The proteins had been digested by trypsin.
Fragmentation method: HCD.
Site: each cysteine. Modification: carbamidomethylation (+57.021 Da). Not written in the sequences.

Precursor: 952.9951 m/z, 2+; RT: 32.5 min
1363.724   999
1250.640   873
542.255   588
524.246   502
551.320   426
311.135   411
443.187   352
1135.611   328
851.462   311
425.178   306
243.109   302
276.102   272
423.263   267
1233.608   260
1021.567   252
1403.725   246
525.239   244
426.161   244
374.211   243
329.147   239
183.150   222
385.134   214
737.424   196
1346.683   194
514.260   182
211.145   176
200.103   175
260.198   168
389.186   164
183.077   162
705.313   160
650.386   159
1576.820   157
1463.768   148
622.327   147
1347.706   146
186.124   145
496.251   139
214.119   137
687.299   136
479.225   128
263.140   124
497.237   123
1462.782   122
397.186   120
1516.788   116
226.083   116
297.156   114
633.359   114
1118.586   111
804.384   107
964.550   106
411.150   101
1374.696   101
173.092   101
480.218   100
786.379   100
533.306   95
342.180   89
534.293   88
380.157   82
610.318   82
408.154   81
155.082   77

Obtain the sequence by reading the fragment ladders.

Neutral mass 1903.976 Da (precursor m/z 952.9951, 2+).

y series, C-terminal end first, starting from the mass of water plus a proton (19.018):
y2 260.198: +241.180 = a gap that may be K + L/I (this step gives no order)
y3 423.263: +163.065 = Y
y4 551.320: +128.057 = Q
y5 650.386: +99.066 = V
y6 737.424: +87.038 = S
y7 851.462: +114.038 = N
y8 964.550: +113.088 = L/I
y9 1021.567: +57.017 = G
y10 1135.611: +114.044 = N
y11 1250.640: +115.029 = D
y12 1363.724: +113.084 = L/I
y13 1462.782: +99.058 = V
y14 1576.820: +114.038 = N
End of the y ladder to MH+: 328.16 = an open gap

We read the b series from the N-terminus, starting from a proton (1.007):
b? 329.147: +328.140 = an open gap
b? 443.187: +114.040 = N
b? 542.255: +99.068 = V

So far the sequence reads [328.140]NVLDNGLNSVQY[241.180], with masses in place of the unread parts. Leu and Ile weigh the same, so both are written L.

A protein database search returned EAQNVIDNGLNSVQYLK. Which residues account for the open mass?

The gap of 328.140 is EAQ, calculated 328.138.
The gap of 241.180 is LK, calculated 241.179.
Total: 1903.964 Da calculated, 1903.976 Da from the precursor.

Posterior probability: 0.99
Assignments: y12 1363.724 | y11 1250.640 | b5 542.255 | b5-H2O 524.246 | y4 551.320 | b3-H2O 311.135 | b4 443.187 | y10 1135.611 | y7 851.462 | b4-H2O 425.178 | int(QN) 243.109 | y3 423.263 | y11-NH3 1233.608 | y9 1021.567 | b5-NH3 525.239 | b4-NH3 426.161 | b3 329.147 | y6 737.424 | y12-NH3 1346.683 | a5 514.260 | int(AQ) 200.103 | y2 260.198 | b2-H2O 183.077 | y5 650.386 | y14 1576.820 | int(NV-CO) 186.124 | int(NV) 214.119 | y13 1462.782 | y5-NH3 633.359 | y10-NH3 1118.586 | y8 964.550 | a2 173.092 | y4-H2O 533.306 | int(QNV) 342.180 | y4-NH3 534.293